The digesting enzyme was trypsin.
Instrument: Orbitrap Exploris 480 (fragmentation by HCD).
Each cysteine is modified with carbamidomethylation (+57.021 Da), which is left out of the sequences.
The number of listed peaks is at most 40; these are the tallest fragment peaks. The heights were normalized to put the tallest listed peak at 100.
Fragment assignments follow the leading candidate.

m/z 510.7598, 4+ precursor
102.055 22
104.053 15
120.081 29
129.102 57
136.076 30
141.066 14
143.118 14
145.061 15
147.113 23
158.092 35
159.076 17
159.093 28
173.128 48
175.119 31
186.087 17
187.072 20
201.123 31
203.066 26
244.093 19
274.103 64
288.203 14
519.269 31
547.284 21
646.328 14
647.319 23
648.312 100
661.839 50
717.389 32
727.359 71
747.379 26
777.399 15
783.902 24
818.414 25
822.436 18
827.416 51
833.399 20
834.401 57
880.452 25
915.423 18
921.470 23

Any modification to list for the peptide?
No, there is none to report.

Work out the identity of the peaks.
175.119,y1 +R
547.284,y4 +DEK
717.389,y6 +GI
880.452,y7 +Y
661.839,y11 2+
727.359,y12 2+ +M
783.902,y13 2+ +L
827.416,y14 2+ +S
201.123,b2 +LS
158.092,y1-NH3
818.414,y14-H2O 2+
173.128,a2
145.061,internal SG
159.076,internal GE-CO
187.072,internal GE
102.055,imm. E
104.053,imm. M
136.076,imm. Y

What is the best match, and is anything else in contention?
LSGESLMGEKQYGIDEKR (99%)
Likely interfering peptide: SDAVEASWR (2+), giving b2 203.066, b3 274.103, y4 519.269, y5 648.312, y6 747.379